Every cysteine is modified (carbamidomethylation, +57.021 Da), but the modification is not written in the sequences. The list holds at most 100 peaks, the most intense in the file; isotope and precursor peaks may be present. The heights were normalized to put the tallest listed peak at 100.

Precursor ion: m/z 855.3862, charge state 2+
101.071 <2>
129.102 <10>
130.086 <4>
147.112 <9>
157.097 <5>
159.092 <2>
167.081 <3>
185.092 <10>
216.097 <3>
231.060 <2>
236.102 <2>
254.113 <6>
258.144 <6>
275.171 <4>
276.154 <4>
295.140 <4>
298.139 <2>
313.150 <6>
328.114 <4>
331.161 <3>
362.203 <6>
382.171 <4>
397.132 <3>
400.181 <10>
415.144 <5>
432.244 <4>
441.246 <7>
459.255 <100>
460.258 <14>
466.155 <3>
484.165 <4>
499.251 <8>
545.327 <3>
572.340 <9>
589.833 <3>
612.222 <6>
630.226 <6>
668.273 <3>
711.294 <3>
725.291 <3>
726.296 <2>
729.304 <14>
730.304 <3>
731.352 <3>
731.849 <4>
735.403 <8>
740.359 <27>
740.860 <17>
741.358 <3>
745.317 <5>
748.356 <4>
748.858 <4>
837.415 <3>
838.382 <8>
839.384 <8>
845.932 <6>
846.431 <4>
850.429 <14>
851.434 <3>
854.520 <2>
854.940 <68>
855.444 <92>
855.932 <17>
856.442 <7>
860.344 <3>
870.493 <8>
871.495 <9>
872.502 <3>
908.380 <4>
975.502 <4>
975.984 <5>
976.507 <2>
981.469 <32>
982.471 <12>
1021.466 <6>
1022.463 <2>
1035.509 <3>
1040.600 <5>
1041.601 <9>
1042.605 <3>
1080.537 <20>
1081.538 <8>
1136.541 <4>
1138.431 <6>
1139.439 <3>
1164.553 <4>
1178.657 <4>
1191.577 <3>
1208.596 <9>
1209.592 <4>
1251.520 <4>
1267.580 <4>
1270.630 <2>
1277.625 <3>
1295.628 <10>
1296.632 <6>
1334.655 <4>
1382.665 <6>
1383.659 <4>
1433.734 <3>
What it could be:
- DDPSSQVMDYIPSQK	confident
Formula: C72H112N18O28S
Precursor mass error: -2.1 ppm
Cleavages seen: 13 of 14
Neutral mass: 1708.758 Da
Residues the ladder does not order: none
Peak labels: 101.071 = Imm-Q | 129.102 = y_1-H2O | 130.086 = y_1-NH3 | 147.112 = y_1 | 157.097 = int PS-CO | 167.081 = int PS-H2O | 185.092 = int PS | 216.097 = int SQ | 231.060 = b_2 | 258.144 = y_2-NH3 | 275.171 = y_2 | 295.140 = int PSQ-H2O | 313.150 = int PSQ | 328.114 = b_3 | 362.203 = y_3 | 397.132 = b_4-H2O | 400.181 = int PSSQ | 415.144 = b_4 | 441.246 = y_4-H2O | 459.255 = y_4 | 460.258 = y_4 M+1 | 484.165 = b_5-H2O | 499.251 = int PSSQV | 572.340 = y_5 | 612.222 = b_6-H2O | 711.294 = b_7-H2O | 729.304 = b_7 | 730.304 = b_7 M+1 | 731.352 = y_13-H2O++ | 731.849 = y_13-NH3++ | 735.403 = y_6 | 740.359 = y_13++ | 740.860 = y_13++ M+1 | 741.358 = y_13++ M+2 | 850.429 = y_7 | 851.434 = y_7 M+1 | 860.344 = b_8 | 981.469 = y_8 | 982.471 = y_8 M+1 | 1080.537 = y_9 | 1081.538 = y_9 M+1 | 1138.431 = b_10 | 1139.439 = b_10 M+1 | 1191.577 = y_10-NH3 | 1208.596 = y_10 | 1209.592 = y_10 M+1 | 1251.520 = b_11 | 1277.625 = y_11-H2O | 1295.628 = y_11 | 1296.632 = y_11 M+1 | 1382.665 = y_12 | 1383.659 = y_12 M+1
Probably mixed in: AGWDTHGLPVELGVEK, 2+, precursor 854.44. Ions: 276.154 = y_2 | 432.244 = y_4 | 545.327 = y_5 | 668.273 = b_6 | 838.382 = b_8 | 870.493 = y_8 | 1040.600 = y_10

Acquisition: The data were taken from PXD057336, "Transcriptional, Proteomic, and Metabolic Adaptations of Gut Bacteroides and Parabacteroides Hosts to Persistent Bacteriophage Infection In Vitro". Protein cleavage by trypsin. Which instrument and fragmentation? Orbitrap Exploris 480 and HCD.